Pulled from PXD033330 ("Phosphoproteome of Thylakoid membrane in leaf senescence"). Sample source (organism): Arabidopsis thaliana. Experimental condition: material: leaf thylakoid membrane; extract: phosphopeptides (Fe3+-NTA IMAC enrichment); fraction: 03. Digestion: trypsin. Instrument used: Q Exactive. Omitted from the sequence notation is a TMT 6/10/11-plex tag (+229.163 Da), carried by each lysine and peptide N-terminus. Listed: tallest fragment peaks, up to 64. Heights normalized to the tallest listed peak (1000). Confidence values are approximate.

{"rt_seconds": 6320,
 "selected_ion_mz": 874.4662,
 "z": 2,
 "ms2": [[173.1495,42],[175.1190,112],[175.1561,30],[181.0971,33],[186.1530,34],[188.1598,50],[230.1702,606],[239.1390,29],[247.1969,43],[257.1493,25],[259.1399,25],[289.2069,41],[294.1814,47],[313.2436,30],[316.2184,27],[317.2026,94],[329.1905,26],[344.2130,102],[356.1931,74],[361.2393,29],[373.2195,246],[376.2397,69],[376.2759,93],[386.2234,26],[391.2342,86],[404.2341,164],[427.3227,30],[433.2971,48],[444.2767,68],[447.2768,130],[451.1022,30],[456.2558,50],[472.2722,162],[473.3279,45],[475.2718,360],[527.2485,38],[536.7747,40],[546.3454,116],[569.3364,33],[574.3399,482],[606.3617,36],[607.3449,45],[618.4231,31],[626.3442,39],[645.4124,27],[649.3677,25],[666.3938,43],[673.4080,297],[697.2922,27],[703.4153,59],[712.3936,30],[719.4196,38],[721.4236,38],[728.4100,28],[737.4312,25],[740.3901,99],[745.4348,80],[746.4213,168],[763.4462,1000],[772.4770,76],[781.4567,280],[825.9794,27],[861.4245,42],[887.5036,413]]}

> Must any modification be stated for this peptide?
Yes, as follows: phosphorylation on T11.

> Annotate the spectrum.
175.1190 → y1
230.1702 → whole tag
259.1399 → y2-NH3
289.2069 → a1
317.2026 → b1
356.1931 → y3-NH3
373.2195 → y3
376.2397 → a2
386.2234 → b2-H2O
404.2341 → b2
447.2768 → a3
456.2558 → y4-H3PO4
475.2718 → b3
546.3454 → a4
569.3364 → y5-H3PO4
574.3399 → b4
645.4124 → a5
666.3938 → y6-H3PO4
673.4080 → b5
763.4462 → y7-H3PO4
772.4770 → b6
861.4245 → y7
887.5036 → b7

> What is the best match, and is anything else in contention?
SSAVVVDPPLT(ph)PTR
Probability: 99%
Alternatives: none in contention